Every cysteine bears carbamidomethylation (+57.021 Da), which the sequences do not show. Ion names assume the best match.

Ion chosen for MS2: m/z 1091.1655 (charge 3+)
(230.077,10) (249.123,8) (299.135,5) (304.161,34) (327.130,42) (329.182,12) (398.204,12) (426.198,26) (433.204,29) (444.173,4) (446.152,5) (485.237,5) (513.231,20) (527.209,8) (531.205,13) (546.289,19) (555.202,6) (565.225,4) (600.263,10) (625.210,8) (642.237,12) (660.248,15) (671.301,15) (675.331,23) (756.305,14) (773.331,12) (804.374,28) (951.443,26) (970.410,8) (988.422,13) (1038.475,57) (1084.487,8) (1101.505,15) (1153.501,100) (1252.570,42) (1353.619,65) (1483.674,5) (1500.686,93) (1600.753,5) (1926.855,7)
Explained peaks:
- 304.161: y2
- 433.204: y3
- 546.289: y4
- 675.331: y5
- 804.374: y6
- 951.443: y7
- 1038.475: y8
- 1153.501: y9
- 1252.570: y10
- 1353.619: y11
- 1500.686: y12
- 444.173: b4
- 531.205: b5
- 660.248: b6
- 773.331: b7
- 988.422: b9
- 1101.505: b10
- 642.237: b6-18
- 756.305: b7-17
- 970.410: b9-18
- 1084.487: b10-17
- 230.077: DN internal
- 249.123: FT internal
- 327.130: PDN internal
- 329.182: LSQ internal
- 426.198: PDNV internal
- 446.152: DNSE internal
Interpretation: DVDNSELSQIASSPDNVFTVDSFEELEER (confident)
Modifications: none | Chemical formula: C138H211N35O57 | Theoretical neutral mass: 3270.4688 Da | Mass error: +1.8 ppm | Bonds covered: 17 of 28 | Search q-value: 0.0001 | Measured neutral mass: 3270.475 Da

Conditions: The protease used was trypsin. The measurements were made on Q Exactive.